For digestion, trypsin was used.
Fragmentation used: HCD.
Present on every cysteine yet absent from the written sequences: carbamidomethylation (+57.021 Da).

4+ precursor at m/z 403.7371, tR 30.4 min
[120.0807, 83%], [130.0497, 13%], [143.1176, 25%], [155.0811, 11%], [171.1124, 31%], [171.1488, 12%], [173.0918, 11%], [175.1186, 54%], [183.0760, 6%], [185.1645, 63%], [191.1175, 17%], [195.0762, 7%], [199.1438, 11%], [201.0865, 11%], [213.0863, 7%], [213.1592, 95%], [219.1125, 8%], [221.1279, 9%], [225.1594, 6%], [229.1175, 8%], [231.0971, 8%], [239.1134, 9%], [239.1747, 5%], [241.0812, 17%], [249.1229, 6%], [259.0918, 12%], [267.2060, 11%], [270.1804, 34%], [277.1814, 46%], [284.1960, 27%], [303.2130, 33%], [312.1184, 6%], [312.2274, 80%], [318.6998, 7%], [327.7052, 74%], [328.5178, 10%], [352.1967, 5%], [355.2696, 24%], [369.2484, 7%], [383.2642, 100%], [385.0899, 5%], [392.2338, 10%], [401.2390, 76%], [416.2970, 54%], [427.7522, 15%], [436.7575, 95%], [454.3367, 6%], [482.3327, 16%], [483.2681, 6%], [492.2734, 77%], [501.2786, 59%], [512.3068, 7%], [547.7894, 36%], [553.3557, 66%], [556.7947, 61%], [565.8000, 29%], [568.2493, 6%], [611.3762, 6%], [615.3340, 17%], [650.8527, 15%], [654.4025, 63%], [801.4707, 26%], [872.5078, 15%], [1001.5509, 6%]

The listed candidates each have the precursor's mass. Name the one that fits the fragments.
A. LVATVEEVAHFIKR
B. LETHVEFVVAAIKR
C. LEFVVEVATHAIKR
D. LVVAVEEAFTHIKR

Which one? D, LVVAVEEAFTHIKR.

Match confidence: 0.99
Peak labels: 175.1186 -> y_1, 303.2130 -> y_2, 416.2970 -> y_3, 553.3557 -> y_4, 277.1814 -> y_4^2+, 654.4025 -> y_5, 327.7052 -> y_5^2+, 801.4707 -> y_6, 401.2390 -> y_6^2+, 872.5078 -> y_7, 436.7575 -> y_7^2+, 1001.5509 -> y_8, 501.2786 -> y_8^2+, 565.8000 -> y_9^2+, 615.3340 -> y_10^2+, 650.8527 -> y_11^2+, 213.1592 -> b_2, 312.2274 -> b_3, 383.2642 -> b_4, 482.3327 -> b_5, 611.3762 -> b_6, 318.6998 -> y_5-18^2+, 392.2338 -> y_6-18^2+, 427.7522 -> y_7-18^2+, 492.2734 -> y_8-18^2+, 556.7947 -> y_9-18^2+, 185.1645 -> a_2, 355.2696 -> a_4, 454.3367 -> a_5, 143.1176 -> VA-28 internal, 171.1124 -> VA internal, 171.1488 -> VV-28 internal, 173.0918 -> EA-28 internal, 183.0760 -> EA-18 internal, 191.1175 -> AF-28 internal, 199.1438 -> VV internal, 201.0865 -> EA internal, 219.1125 -> AF internal, 221.1279 -> FT-28 internal, 229.1175 -> VE internal, 231.0971 -> EE-28 internal, 239.1134 -> TH internal, 241.0812 -> EE-18 internal, 249.1229 -> FT internal, 259.0918 -> EE internal, 270.1804 -> VVA internal, 352.1967 -> THI internal, 369.2484 -> VVAV internal, 120.0807 -> immonium F